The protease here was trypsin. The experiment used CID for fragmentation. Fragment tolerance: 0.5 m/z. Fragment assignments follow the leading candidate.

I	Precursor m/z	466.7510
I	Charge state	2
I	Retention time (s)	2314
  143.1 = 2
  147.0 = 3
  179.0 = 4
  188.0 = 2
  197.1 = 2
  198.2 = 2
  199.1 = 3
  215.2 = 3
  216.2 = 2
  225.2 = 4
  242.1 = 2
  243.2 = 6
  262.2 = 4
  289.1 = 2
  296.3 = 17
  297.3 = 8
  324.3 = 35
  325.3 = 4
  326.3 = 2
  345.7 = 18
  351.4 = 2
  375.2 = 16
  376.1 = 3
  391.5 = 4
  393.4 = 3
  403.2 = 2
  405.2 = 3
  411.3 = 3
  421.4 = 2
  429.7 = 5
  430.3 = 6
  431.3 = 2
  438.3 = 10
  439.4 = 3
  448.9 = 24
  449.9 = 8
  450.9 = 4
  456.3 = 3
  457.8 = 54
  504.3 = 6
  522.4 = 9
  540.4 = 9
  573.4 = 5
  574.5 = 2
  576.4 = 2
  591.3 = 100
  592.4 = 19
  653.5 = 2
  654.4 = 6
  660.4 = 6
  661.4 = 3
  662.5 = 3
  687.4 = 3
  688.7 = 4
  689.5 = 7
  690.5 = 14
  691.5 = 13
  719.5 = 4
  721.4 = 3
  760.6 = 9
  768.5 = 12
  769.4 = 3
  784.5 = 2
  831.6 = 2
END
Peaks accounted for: 262.2 = y2, 375.2 = y3, 504.3 = y4, 591.3 = y5, 296.3 = y5^2, 690.5 = y6, 345.7 = y6^2, 243.2 = b2, 573.4 = y5-18, 225.2 = b2-18, 324.3 = b3-18, 411.3 = b4-18, 540.4 = b5-18, 653.5 = b6-18, 768.5 = b7-18, 215.2 = a2, 457.8 = precursor-18^2, 376.1 = y3 isotope, 574.5 = y5-18 isotope, 592.4 = y5 isotope
Putative peptide: EIVSELN[Deamidated]K, almost certain
Modifications: deamidation on N7
Formula: C40H69N9O16
Error: +1.3 ppm
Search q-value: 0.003
Measured neutral mass: 931.487 Da
Residues the ladder does not order: E1-I2, N7-K8